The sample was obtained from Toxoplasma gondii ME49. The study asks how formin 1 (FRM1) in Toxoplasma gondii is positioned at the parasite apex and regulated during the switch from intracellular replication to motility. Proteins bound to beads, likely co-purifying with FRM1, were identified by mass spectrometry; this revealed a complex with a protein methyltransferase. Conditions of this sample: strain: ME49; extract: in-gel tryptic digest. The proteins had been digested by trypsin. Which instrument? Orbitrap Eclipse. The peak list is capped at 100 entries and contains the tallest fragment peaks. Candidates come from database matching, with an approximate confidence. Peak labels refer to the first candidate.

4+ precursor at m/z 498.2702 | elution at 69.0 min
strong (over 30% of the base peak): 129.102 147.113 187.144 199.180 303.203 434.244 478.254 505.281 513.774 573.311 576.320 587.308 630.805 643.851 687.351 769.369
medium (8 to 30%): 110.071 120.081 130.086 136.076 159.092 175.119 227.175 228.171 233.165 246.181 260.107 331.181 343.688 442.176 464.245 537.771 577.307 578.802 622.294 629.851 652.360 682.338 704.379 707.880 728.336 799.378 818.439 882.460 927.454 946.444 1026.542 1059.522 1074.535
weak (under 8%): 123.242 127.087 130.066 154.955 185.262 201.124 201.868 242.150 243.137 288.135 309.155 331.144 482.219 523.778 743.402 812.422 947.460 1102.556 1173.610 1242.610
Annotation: 110.07 imm. H, 120.08 imm. F, 129.10 y1-H2O, 130.09 y1-NH3, 136.08 imm. Y, 147.11 y1, 228.17 b2, 242.15 int. IQ, 246.18 y2, 260.11 int. AMG, 303.20 y3, 331.14 int. AAMG, 434.24 y4, 478.25 b8²⁺, 505.28 y5, 513.77 b9²⁺, 576.32 y6, 587.31 b10²⁺, 643.85 b11²⁺, 687.35 y7-NH3, 704.38 y7, 707.88 b12²⁺, 743.40 b13²⁺, 818.44 b7, 1026.54 b9, 1173.61 b10
Likeliest peptide: VKGEYIQHAFIQAAMGVK (confidence 99%)
Formula: C91H144N24O24S | Bonds covered: 12 of 17 | Neutral mass: 1989.052 Da | Stretches of unproven order: V1-K2, G3-Q7